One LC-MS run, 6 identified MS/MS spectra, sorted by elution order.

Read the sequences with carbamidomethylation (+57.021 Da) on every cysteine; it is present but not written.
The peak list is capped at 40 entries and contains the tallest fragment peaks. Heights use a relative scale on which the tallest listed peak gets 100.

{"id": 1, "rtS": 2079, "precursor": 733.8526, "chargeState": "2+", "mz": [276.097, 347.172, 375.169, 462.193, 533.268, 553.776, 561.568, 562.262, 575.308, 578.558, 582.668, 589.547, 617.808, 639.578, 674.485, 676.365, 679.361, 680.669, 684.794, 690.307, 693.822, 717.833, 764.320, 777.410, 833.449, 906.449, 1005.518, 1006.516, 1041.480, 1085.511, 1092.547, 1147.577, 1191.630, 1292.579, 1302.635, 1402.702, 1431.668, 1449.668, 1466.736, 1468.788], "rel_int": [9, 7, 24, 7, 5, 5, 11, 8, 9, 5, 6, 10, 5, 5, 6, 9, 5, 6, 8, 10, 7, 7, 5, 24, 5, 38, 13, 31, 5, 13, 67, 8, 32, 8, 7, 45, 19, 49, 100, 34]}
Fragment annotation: {"y5": 575.308, "y6 +T": 676.365, "y7 +T": 777.410, "y8 +E": 906.449, "y9 +V": 1005.518, "y10 +S": 1092.547, "y11 +V": 1191.630, "b2 +M[+15.9949]Q": 276.097, "b3 +V": 375.169, "b4 +S": 462.193, "b6 +VE": 690.307, "b12": 1292.579, "y12-NH3": 1302.635, "a3": 347.172}
Rank 1: M[+15.9949]QVSVETTSALER (prob. 99%)
Error: -12.0 ppm

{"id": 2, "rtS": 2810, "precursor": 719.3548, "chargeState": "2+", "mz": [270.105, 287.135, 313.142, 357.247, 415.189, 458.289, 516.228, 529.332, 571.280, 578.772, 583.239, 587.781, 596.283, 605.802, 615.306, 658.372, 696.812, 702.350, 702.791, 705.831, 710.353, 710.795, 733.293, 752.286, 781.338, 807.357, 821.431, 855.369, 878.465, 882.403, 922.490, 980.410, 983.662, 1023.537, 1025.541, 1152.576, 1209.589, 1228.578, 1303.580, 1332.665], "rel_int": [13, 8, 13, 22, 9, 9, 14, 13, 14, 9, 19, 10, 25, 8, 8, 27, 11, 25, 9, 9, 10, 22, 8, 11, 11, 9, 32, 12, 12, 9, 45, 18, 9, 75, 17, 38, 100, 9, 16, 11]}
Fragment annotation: {"y3 +PLK": 357.247, "y4 +T": 458.289, "y5 +A": 529.332, "y6 +E": 658.372, "y7 +Y": 821.431, "y8 +T": 922.490, "y9 +T": 1023.537, "y10 +E": 1152.576, "y11 +G": 1209.589, "b4": 415.189, "b5 +T": 516.228, "b9": 980.410, "y11-H2O 2+": 596.283, "precursor-H2O 2+": 710.353}
Rank 1: DIGETTYEATPLK (prob. 99%)
Error: -5.9 ppm

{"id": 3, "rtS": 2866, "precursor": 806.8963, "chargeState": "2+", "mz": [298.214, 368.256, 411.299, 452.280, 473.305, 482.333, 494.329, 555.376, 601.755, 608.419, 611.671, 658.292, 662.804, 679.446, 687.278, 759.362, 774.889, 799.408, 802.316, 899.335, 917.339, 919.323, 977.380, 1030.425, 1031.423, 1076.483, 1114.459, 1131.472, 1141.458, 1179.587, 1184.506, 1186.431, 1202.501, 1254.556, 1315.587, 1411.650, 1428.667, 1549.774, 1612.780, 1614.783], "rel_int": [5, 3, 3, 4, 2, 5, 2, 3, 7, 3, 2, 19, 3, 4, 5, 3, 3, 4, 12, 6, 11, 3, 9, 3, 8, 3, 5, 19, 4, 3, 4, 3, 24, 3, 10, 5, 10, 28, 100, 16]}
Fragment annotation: {"y5": 687.278, "y6 +D": 802.316, "y7 +D": 917.339, "y8 +L": 1030.425, "y9 +T": 1131.472, "y10 +A": 1202.501, "y10 2+": 601.755, "y11 +I": 1315.587, "y11 2+": 658.292, "y12 +I": 1428.667, "b3 +ALI": 298.214, "b4 +I": 411.299, "b5 +A": 482.333, "y7-H2O": 899.335, "y9-NH3": 1114.459, "y10-H2O": 1184.506, "y12-NH3": 1411.650}
Rank 1: ALIIATLDDCEHNK (prob. 99%)
Error: -9.1 ppm

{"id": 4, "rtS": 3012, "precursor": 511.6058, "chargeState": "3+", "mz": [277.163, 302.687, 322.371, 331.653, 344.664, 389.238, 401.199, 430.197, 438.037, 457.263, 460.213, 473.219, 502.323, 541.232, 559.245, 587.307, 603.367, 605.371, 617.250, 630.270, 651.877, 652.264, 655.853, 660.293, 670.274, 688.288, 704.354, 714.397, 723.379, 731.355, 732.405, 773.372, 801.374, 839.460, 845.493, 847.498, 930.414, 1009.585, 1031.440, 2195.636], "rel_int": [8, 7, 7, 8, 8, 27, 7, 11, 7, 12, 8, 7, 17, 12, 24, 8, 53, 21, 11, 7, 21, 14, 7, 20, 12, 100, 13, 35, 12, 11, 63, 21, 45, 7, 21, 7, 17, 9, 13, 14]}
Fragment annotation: {"y3 +LEK": 389.238, "y4 +L": 502.323, "y5 +T": 603.367, "y6 +E": 732.405, "y7 +L": 845.493, "b4": 430.197, "b5 +E": 559.245, "b6 +E": 688.288, "b7 +L": 801.374, "b8 +E": 930.414, "y6-H2O": 714.397, "b5-H2O": 541.232, "b6-H2O": 670.274, "a6": 660.293, "a7": 773.372, "LETL internal": 457.263, "ELET internal": 473.219}
Rank 1: ADRSEELETLLEK (prob. 90%)
Error: +14.7 ppm

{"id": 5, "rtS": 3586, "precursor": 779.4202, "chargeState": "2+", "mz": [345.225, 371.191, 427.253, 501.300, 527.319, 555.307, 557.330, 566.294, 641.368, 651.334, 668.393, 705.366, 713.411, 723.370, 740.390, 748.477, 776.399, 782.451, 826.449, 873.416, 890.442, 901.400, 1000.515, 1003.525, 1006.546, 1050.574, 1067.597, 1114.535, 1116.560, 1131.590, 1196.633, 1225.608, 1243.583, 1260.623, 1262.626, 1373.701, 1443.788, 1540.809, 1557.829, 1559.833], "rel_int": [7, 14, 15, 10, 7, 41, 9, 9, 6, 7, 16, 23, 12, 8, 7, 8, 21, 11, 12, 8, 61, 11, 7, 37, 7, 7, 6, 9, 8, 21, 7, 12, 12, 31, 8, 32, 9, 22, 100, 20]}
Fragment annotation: {"y3 +LGR": 345.225, "y5 +GV": 501.300, "y7 +M[+15.9949]G": 705.366, "y8 +A": 776.399, "y9 +N": 890.442, "y10 +I": 1003.525, "y11 +Q": 1131.590, "y11 2+": 566.294, "y12 +E": 1260.623, "y13 +I": 1373.701, "b4": 427.253, "b5 +Q": 555.307, "b6 +I": 668.393, "b9 +NAM[+15.9949]": 1000.515, "b11 +GG": 1114.535, "y7-CH4SO": 641.368, "y9-CH4SO": 826.449, "y9-NH3": 873.416, "y12-CH4SO": 1196.633, "y12-NH3": 1243.583, "precursor": 1557.829, "IEQ internal": 371.191}
Rank 1: LAIEQINAM[+15.9949]GGVLGR (prob. 99%)
Error: -5.5 ppm

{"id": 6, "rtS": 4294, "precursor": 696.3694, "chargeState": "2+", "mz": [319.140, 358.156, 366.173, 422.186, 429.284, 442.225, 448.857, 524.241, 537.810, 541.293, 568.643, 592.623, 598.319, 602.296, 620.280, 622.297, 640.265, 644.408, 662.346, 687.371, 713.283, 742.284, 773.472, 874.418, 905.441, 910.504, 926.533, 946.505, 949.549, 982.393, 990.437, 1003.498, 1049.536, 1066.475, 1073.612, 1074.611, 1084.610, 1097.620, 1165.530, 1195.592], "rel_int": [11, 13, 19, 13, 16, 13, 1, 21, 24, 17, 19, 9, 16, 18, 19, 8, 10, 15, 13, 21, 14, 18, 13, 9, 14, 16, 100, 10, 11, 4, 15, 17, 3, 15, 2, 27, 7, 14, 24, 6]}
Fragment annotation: {"y6": 644.408, "y9 +PGQ": 926.533, "y10 +F": 1073.612, "b3 +GNF": 319.140, "b6 +FPG": 620.280, "precursor-H2O 2+": 687.371}
Rank 1: GNFFPGQVISIGR (prob. 90%)
Error: -8.2 ppm

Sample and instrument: Proteins were proteolysed with trypsin. MS instrument: timsTOF Pro.